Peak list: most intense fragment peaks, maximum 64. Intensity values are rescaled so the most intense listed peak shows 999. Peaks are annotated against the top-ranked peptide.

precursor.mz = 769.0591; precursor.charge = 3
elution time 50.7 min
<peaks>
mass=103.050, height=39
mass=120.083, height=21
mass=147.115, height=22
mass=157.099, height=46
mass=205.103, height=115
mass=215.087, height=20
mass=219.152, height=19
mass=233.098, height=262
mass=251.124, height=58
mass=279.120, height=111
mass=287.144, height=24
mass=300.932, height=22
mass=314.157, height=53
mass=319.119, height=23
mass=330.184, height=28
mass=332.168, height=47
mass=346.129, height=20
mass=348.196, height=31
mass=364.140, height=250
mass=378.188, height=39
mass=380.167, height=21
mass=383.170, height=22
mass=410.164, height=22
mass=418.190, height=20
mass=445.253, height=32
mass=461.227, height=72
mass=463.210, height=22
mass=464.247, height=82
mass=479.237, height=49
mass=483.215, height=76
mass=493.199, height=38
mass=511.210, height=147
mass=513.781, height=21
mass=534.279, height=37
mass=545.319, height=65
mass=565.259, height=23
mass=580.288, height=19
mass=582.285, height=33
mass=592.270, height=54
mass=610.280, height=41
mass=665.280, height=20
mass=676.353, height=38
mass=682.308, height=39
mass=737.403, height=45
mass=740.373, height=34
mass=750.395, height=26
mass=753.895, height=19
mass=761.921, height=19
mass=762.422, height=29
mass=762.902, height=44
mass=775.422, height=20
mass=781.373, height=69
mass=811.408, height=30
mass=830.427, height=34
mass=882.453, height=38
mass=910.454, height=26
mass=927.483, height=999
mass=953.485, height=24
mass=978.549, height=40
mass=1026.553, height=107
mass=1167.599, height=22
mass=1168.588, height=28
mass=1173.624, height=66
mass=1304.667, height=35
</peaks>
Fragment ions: 147.12 (y1 +K) | 740.37 (y6) | 811.41 (y7 +A) | 882.45 (y8 +A) | 953.49 (y9 +A) | 1168.59 (y11 +SQ) | 580.29 (b6) | 750.40 (b8 +GI) | 463.21 (b5-H2O) | 120.08 (imm F)
Plausible peptides:
1. AHASNVGISSNVSQAAAGFLM[Oxidation]EK (0.90)
Mods: oxidation on M21
Monoisotopic mass: 2304.1168 Da
Cleavages seen: 8 of 22
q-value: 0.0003
Protein match: Phosphoglycerate kinase (pgk, A0A9Q3SV66)
Position in protein: 162-184
Organism: Leuconostoc gasicomitatum
Neutral mass: 2304.155 Da
Apparently also in the isolation window: TMMFVPGNNPAMVK/2 at m/z 768.88, with 233.10 (b2) | 364.14 (b3) | 511.21 (b4) | 545.32 (y5) | 610.28 (b5) | 830.43 (y8) | 927.48 (y9) | 1026.55 (y10) | 1173.62 (y11) | 1304.67 (y12)

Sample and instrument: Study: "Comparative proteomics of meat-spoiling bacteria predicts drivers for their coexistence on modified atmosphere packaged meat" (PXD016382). The sample: material: bacterial cells; medium: meat simulation medium; time: exponential growth phase. The protease here was trypsin. The spectra come from Q Exactive HF-X, and fragmentation was by HCD.